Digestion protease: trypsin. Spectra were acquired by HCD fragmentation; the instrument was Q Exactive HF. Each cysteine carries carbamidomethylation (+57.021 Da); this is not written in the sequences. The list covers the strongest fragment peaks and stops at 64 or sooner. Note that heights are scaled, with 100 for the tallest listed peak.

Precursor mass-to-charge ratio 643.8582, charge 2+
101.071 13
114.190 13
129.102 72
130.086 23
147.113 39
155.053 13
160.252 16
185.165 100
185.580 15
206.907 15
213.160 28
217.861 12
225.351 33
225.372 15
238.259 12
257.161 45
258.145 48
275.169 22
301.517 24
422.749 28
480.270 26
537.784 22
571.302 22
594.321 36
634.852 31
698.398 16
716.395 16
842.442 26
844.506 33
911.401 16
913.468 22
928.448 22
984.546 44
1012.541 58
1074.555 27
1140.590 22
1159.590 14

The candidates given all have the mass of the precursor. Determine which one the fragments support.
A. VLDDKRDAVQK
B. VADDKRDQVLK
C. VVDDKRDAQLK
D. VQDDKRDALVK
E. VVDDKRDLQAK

Choose A, VLDDKRDAVQK.

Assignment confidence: 0.99
Fragment assignments:
immonium Q	101.071
y1-H2O	129.102
y1-NH3	130.086
y1	147.113
a2	185.165
b2	213.160
y2-H2O	257.161
y2-NH3	258.145
y2	275.169
y7^2+	422.749
y8^2+	480.270
y9^2+	537.784
b5	571.302
y10^2+	594.321
precursor-H2O^2+	634.852
y6-H2O	698.398
y6	716.395
b7	842.442
y7	844.506
b8	913.468
a9	984.546
b9	1012.541
y9	1074.555
b10	1140.590